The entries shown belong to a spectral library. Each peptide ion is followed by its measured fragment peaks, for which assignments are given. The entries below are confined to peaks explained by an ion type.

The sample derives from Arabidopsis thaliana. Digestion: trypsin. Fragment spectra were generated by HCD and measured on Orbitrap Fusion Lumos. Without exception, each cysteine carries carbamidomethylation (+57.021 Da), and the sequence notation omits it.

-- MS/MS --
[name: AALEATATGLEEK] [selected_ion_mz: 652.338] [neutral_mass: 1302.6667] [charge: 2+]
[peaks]
[129.102,77] (y_1-H2O)
[143.081,31] (b_2)
[147.112,55] (y_1)
[256.165,38] (b_3)
[314.171,21] (int(ALE))
[405.198,18] (y_3)
[575.307,47] (y_5)
[676.351,48] (y_6)
[747.385,52] (y_7)
[848.434,77] (y_8)
[901.462,21] (y_9-H2O)
[919.472,100] (y_9)
[1030.502,24] (y_10-H2O)
[1048.514,66] (y_10)
Chance of being right: 0.99

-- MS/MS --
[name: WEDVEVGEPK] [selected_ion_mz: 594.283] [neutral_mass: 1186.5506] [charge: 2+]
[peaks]
[129.102,35] (y_1-H2O)
[147.113,28] (y_1)
[159.092,83] (imm W)
[226.156,13] (y_2-H2O)
[244.166,100] (y_2)
[288.135,25] (a_2)
[316.130,17] (b_2)
[344.148,12] (int(EDV))
[430.231,27] (y_4)
[431.157,15] (b_3)
[529.300,29] (y_5)
[585.774,18] (precursor-NH3(2+))
[658.343,32] (y_6)
[757.409,22] (y_7)
[872.439,78] (y_8)
[983.473,14] (y_9-H2O)
[1001.483,44] (y_9)
Chance of being right: 0.99

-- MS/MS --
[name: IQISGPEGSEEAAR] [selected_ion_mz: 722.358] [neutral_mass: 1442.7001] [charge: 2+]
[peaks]
[175.119,9] (y_1)
[201.124,3] (int(IS))
[214.155,11] (a_2)
[225.124,19] (b_2-NH3)
[227.103,4] (int(PE))
[240.135,3] (int(ISG-H2O))
[242.151,96] (b_2)
[258.146,3] (int(ISG))
[284.125,3] (int(GPE))
[311.172,3] (int(QIS-H2O))
[317.194,7] (y_3)
[329.183,3] (int(QIS))
[355.235,10] (b_3)
[446.237,6] (y_4)
[473.219,12] (y_9(2+))
[501.730,6] (y_10(2+))
[575.280,3] (y_5)
[656.811,10] (y_13-H2O(2+))
[662.313,5] (y_6)
[719.334,27] (y_7)
[848.378,6] (y_8)
[945.430,40] (y_9)
[1002.452,47] (y_10)
[1071.472,6] (y_11-H2O)
[1089.483,100] (y_11)
[1184.550,4] (y_12-H2O)
[1202.566,75] (y_12)
[1313.597,5] (y_13-NH3)
Chance of being right: 0.99